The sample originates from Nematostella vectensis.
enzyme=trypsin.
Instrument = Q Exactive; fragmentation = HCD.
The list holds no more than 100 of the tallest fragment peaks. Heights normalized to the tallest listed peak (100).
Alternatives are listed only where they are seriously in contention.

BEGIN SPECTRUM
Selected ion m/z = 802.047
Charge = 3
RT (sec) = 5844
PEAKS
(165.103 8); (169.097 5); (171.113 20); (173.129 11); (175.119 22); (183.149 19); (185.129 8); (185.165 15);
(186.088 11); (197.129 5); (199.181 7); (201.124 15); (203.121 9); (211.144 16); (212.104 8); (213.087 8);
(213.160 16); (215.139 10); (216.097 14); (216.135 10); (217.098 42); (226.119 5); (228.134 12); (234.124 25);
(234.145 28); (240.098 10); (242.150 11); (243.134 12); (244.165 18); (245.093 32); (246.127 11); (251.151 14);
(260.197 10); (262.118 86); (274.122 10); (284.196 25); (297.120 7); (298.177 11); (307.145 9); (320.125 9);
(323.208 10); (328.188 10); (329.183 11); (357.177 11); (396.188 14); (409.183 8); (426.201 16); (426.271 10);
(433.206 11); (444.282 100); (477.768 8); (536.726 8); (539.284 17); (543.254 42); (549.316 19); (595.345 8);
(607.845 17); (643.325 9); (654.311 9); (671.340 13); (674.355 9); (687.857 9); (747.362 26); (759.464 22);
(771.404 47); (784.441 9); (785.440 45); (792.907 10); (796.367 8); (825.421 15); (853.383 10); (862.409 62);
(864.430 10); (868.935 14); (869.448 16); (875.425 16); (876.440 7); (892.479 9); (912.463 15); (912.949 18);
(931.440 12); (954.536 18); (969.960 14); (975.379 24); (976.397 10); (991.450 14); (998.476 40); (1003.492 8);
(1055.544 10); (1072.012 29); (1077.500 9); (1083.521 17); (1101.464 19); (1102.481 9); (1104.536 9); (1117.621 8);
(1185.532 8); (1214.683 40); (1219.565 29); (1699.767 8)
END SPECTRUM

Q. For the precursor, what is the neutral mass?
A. Using (m/z − 1.00728) × 3, the mass is 2403.119 Da.

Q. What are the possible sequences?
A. FNFGDSSFQC[Carbamidomethyl]PPKGDYIPLSK [confident]

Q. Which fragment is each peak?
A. {"y2-H2O": 216.14, "a2": 234.12, "y2": 234.15, "b2-NH3": 245.09, "b2": 262.12, "int. PLS": 298.18, "int. FGD": 320.13, "int. PPK": 323.21, "b3": 409.18, "y4-H2O": 426.27, "y4": 444.28, "y11^2": 607.85, "int. PKGDYI": 674.36, "y12^2": 687.86, "precursor-NH3^3": 796.37, "y14^2": 825.42, "y15^2": 868.94, "y8": 892.48, "y16^2": 912.46, "y17^2": 969.96, "y18^2": 998.48, "y19^2": 1072.01, "y10": 1117.62, "y11": 1214.68}